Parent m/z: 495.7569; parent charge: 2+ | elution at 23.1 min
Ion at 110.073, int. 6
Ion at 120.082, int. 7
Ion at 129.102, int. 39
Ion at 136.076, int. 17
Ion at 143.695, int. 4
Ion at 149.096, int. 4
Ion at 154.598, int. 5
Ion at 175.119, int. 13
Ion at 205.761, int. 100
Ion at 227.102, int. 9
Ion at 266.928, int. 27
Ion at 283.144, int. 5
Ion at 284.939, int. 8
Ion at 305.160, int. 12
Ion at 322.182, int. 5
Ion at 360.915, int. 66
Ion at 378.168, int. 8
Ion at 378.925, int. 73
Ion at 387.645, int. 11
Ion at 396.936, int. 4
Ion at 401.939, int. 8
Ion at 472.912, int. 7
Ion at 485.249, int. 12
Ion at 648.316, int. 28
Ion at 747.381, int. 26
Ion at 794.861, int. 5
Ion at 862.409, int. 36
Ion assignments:
175.119: y1+
322.182: y2+
485.249: y3+
648.316: y4+
747.381: y5+
862.409: y6+
305.160: y2-NH3+
227.102: b2-NH3+
378.168: internal DVY
120.082: immonium F
136.076: immonium Y
First choice: KDVYYFR
Confidence: near certain, 99%
Modified residues: none; Chemical formula: C48H67N11O12; Theoretical neutral mass: 989.4971 Da; Mass error: +2.2 ppm; Bond coverage: 6 of 6; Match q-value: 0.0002

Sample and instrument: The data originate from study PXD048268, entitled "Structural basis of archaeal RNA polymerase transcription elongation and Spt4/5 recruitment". The sample was prepared from Pyrococcus furiosus. Structure-function study of archaeal RNA polymerase and Spt4/5 in Pyrococcus furiosus. Affinity purification-mass spectrometry compared His-tagged RNA polymerase (rpoD-tagged strain) pulldowns with a His-tag-only control strain to identify interacting proteins, four replicates each. Sample conditions: strain: HisOnly; material: His-tag affinity eluate from cell lysate; genotype: plasmid expressing 6xHis-tag only; treatment: pulldown bait: His-tag only (control); time: 12 hours growth; medium: half-strength SME with yeast extract, peptone, pyruvate; setting: 95 °C, anaerobic. Protease: trypsin. Which instrument? Q Exactive HF.